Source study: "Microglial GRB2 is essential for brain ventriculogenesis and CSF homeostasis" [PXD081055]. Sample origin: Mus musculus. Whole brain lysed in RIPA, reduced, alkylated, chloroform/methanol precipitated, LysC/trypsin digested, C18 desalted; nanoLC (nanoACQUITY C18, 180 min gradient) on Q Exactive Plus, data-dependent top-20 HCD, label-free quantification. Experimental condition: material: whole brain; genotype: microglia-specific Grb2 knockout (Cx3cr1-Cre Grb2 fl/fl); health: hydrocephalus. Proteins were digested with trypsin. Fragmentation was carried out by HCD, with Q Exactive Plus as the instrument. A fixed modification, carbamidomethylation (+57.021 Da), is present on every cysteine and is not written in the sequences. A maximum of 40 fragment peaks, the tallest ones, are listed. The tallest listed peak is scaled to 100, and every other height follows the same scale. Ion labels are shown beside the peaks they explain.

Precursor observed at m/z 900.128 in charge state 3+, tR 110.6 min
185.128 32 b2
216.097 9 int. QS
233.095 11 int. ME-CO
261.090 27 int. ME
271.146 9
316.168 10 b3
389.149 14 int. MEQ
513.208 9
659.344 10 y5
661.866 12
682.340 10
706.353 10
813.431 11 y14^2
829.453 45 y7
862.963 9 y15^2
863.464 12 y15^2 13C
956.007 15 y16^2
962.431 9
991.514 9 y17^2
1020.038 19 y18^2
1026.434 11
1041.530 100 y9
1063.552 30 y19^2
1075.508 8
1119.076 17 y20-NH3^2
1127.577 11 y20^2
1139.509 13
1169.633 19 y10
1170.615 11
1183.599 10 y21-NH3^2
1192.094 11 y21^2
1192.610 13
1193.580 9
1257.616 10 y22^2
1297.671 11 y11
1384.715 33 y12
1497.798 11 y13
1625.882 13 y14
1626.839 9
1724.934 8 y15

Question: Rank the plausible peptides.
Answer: AIMEQSGAWVQLSQKPDGINLQER - very high

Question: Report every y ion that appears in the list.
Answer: y5, y7, y9, y10, y11, y12, y13, y14, y15, y16, y17, y18, y19, y20, y21 and y22.

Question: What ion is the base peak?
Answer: Assignment for m/z 1041.530: y9, i.e. the last 9 residues (PDGINLQER), charge 1+.